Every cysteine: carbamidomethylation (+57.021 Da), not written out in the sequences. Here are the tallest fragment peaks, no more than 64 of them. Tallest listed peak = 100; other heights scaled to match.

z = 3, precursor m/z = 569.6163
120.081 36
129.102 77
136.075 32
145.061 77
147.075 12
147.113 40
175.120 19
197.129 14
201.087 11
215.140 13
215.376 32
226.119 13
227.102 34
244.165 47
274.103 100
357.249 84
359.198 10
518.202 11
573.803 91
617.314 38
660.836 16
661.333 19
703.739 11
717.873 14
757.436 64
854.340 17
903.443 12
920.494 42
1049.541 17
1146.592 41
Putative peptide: SGELSSPEYPRPYPK
Posterior probability: 99%
Modified residues: none
Chemical formula: C77H115N19O25
Monoisotopic mass: 1705.8312 Da
Error: -2.4 ppm
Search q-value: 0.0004
From protein: Mannan-binding lectin serine protease 2 (MASP2, O00187)
Precursor neutral mass: 1705.827 Da
What each peak is: 147.113 y1, 244.165 y2, 757.436 y6, 920.494 y7, 1049.541 y8, 1146.592 y9, 573.803 y9^2, 617.314 y10^2, 660.836 y11^2, 145.061 b2, 274.103 b3, 129.102 y1-H2O, 227.102 internal PE, 136.075 imm. Y, 661.333 y11^2+i

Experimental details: Species of origin: Homo sapiens. Experimental condition: material: depleted plasma; treatment: adalimumab; clinical group: axial spondyloarthritis, responder. The digestion used trypsin. For these measurements the instrument was Q Exactive HF.